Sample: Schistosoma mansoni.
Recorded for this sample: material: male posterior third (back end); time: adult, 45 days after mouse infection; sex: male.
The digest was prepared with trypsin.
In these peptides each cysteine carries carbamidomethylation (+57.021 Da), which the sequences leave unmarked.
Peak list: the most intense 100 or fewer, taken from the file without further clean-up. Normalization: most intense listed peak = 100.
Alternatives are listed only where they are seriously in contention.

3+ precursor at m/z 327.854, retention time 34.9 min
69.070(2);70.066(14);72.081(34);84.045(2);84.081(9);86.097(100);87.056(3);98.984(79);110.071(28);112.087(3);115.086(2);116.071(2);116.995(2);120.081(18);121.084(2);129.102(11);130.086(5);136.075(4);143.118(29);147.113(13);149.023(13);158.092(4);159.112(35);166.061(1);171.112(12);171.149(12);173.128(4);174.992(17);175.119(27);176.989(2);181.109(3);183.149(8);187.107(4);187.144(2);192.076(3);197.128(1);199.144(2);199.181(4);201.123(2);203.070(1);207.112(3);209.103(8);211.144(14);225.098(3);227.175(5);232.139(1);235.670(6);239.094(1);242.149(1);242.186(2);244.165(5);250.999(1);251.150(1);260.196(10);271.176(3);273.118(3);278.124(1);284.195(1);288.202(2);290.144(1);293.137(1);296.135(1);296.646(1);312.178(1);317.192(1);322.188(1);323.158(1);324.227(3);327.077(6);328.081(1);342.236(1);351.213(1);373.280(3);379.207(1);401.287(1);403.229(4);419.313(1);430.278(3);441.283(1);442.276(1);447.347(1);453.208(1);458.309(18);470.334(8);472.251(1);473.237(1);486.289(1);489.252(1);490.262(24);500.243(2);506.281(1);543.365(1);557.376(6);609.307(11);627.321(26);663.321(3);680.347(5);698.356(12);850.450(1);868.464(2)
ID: LGLAHSLDR [99%]
Mods: none; Chemical formula: C42H72N14O13; Theoretical neutral mass: 980.5403 Da; Backbone bonds with an ion: 8 of 8; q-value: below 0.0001; Measured neutral mass: 980.540 Da
Fragment ions: 86.10: immonium L/I; 110.07: immonium H; 112.09: immonium R-NH3; 143.12: a2; 158.09: y1-NH3; 171.11: b2; 173.13: int. SL-CO; 175.12: y1; 181.11: int. AH-CO; 201.12: int. SL; 209.10: int. AH; 225.10: int. HS; 242.15: int. GLA; 273.12: y2-NH3; 278.12: int. AHS-H2O; 284.20: b3; 290.14: y2; 296.14: int. AHS; 322.19: int. LAH; 379.21: int. GLAH; 403.23: y3; 453.21: int. HSLD; 472.25: y4-H2O; 473.24: y4-NH3; 490.26: y4; 609.31: y5-H2O; 627.32: y5; 680.35: y6-H2O; 698.36: y6; 850.45: y8-H2O; 868.46: y8